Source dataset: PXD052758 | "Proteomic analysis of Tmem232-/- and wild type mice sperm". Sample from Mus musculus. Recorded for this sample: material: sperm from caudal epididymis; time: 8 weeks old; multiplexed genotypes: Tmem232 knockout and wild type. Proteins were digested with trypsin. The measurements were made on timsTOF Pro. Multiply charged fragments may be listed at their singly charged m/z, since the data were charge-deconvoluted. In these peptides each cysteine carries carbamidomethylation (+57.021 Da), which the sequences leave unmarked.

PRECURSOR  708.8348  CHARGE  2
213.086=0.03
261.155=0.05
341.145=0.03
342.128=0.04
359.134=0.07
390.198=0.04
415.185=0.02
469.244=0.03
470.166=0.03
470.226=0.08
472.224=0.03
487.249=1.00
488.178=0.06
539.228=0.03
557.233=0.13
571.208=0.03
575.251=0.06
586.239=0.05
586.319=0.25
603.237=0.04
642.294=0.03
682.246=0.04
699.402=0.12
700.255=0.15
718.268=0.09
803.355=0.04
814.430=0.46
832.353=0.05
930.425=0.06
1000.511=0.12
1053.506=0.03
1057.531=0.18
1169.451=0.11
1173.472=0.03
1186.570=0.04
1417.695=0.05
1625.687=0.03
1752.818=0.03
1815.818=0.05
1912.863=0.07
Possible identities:
  ETEGWDIVPENK (confident, 99%)
Mods: none
Elemental formula: C62H93N15O23
Mass error: -1.3 ppm
Explained intensity: 76%
Cleavages seen: 9 of 11
Ions assigned:
213.086=0.03 b2-H2O
261.155=0.05 y2
341.145=0.03 int(PEN)
342.128=0.04 b3-H2O
359.134=0.07 int(GWD)
390.198=0.04 y3
415.185=0.02 ?
469.244=0.03 y4-H2O
470.166=0.03 ?
470.226=0.08 y4-NH3
472.224=0.03 ?
487.249=1.00 y4
488.178=0.06 int(EGWD)
539.228=0.03 ?
557.233=0.13 ?
571.208=0.03 ?
575.251=0.06 ?
586.239=0.05 ?
586.319=0.25 y5
603.237=0.04 b5
642.294=0.03 ?
682.246=0.04 ?
699.402=0.12 y6
700.255=0.15 b6-H2O
718.268=0.09 b6
803.355=0.04 ?
814.430=0.46 y7
832.353=0.05 ?
930.425=0.06 b8
1000.511=0.12 y8
1053.506=0.03 ?
1057.531=0.18 y9
1169.451=0.11 ?
1173.472=0.03 ?
1186.570=0.04 y10
1417.695=0.05 ?
1625.687=0.03 ?
1752.818=0.03 ?
1815.818=0.05 ?
1912.863=0.07 ?